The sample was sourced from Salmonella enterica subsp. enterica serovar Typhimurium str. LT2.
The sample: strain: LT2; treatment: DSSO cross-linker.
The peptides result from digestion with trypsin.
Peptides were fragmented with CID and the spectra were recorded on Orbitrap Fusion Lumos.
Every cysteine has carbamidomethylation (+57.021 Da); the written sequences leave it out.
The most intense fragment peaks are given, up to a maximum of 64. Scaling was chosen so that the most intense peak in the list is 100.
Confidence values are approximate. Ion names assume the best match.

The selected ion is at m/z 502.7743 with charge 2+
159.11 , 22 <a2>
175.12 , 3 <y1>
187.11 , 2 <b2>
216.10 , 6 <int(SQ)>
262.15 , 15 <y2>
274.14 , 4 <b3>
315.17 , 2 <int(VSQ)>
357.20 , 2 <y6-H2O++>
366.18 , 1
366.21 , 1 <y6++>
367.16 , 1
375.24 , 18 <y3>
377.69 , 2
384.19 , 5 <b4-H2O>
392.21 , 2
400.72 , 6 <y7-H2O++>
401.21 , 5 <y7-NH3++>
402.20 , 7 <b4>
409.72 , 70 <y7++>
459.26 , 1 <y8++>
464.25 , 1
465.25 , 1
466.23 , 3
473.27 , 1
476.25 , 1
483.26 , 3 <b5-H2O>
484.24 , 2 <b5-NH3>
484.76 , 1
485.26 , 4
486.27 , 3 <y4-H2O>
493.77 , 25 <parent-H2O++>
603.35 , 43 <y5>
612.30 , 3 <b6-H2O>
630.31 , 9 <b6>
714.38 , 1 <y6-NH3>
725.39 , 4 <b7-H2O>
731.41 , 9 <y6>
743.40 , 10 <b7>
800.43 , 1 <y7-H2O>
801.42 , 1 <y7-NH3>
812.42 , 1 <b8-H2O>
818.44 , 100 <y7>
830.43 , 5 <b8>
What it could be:
- SVSQVEISR (0.99)
PTMs: none
Chemical formula: C41H73N13O16
Monoisotopic mass: 1003.5298 Da
Precursor error: +4.2 ppm
Explained intensity: 95%
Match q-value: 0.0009
Observed mass: 1003.534 Da